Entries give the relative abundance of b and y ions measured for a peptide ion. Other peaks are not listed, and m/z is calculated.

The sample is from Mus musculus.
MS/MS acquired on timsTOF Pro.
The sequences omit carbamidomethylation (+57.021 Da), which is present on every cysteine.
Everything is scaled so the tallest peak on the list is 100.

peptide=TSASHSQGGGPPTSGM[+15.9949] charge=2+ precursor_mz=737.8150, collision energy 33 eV
```
310.107:49 <y3>
411.154:60 <y4>
484.215:58 <b5>
508.207:52 <y5>
571.247:33 <b6>
605.260:18 <y6>
662.281:40 <y7>
699.306:36 <b7>
719.303:33 <y8>
756.327:39 <b8>
776.324:32 <y9>
813.349:100 <b9>
870.370:35 <b10>
967.423:33 <b11>
1064.476:48 <b12>
```

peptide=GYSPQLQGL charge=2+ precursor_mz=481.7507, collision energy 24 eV
```
317.182:20 <y3>
405.177:25 <b4>
430.266:54 <y4>
558.325:68 <y5>
646.320:37 <b6>
655.377:41 <y6>
742.409:100 <y7>
774.378:25 <b7>
831.400:39 <b8>
```

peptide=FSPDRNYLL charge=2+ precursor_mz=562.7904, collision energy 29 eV
```
678.393:28 <y5>
717.331:49 <b6>
793.420:47 <y6>
880.395:68 <b7>
890.473:100 <y7>
977.505:49 <y8>
993.479:47 <b8>
```

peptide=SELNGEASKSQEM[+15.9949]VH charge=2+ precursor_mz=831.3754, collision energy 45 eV
```
444.209:50 <b4>
501.230:59 <b5>
531.223:63 <y4>
701.310:54 <b7>
746.314:44 <y6>
788.342:100 <b8>
874.409:44 <y7>
961.441:23 <y8>
1003.469:47 <b10>
1032.478:48 <y9>
```

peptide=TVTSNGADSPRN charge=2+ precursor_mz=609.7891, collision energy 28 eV
```
302.171:36 <b3>
386.215:59 <y3>
389.203:26 <b4>
473.247:39 <y4>
503.246:27 <b5>
560.267:26 <b6>
588.274:28 <y5>
659.311:22 <y6>
716.332:70 <y7>
746.332:37 <b8>
830.375:26 <y8>
833.364:37 <b9>
917.407:74 <y9>
1018.455:100 <y10>
1086.517:15 <b11>
```

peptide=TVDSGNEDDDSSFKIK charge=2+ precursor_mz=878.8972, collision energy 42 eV
```
316.150:44 <b3>
388.292:100 <y3>
460.204:56 <b5>
535.360:61 <y4>
574.247:42 <b6>
622.392:35 <y5>
703.289:58 <b7>
709.424:28 <y6>
818.316:64 <b8>
824.451:33 <y7>
933.343:20 <b9>
939.478:55 <y8>
1054.505:13 <y9>
```

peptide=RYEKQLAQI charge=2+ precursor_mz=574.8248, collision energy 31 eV
```
444.282:24 <y4>
449.214:100 <b3>
572.340:42 <y5>
705.368:38 <b5>
818.452:40 <b6>
889.489:39 <b7>
992.541:38 <y8>
1017.548:40 <b8>
```